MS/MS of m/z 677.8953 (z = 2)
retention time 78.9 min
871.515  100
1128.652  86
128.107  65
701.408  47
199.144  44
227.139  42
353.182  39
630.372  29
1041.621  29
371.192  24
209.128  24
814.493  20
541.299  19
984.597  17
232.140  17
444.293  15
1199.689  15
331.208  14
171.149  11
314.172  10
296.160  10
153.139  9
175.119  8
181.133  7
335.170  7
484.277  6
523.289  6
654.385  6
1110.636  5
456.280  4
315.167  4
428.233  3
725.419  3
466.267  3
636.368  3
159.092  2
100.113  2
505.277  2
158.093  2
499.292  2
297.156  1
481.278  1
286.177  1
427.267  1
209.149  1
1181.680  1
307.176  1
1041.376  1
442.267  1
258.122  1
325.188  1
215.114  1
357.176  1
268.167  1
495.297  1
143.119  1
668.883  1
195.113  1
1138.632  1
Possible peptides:
* [Acetyl]-IASGLGLAWIVGR 80%
* something unlisted 20%
Precursor neutral mass: 1353.776 Da
Matched peaks:
128.107: a1
158.093: y1-NH3
159.092: imm(W)
175.119: y1
199.144: a2
209.128: b2-H2O
215.114: y2-NH3
227.139: b2
232.140: y2
258.122: internal AW
286.177: a3
296.160: b3-H2O
314.172: b3
315.167: internal SGLG
331.208: y3
353.182: b4-H2O
371.192: b4
427.267: y4-NH3
428.233: internal GLAW
444.293: y4
456.280: a5
466.267: b5-H2O
484.277: b5
523.289: b6-H2O
541.299: b6
630.372: y5
636.368: b7-H2O
654.385: b7
701.408: y6
725.419: b8
814.493: y7
871.515: y8
984.597: y9
1041.621: y10
1110.636: y11-H2O
1128.652: y11
1181.680: y12-H2O
1199.689: y12

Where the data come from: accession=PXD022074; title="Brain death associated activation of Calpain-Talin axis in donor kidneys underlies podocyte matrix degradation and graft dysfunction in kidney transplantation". The sample comes from Homo sapiens. Sample details: run type: fraction series; material: kidney cortex biopsy, pooled; fraction: gel slice 22. The protease used was trypsin. The mass spectrometer used for acquisition was Q Exactive HF.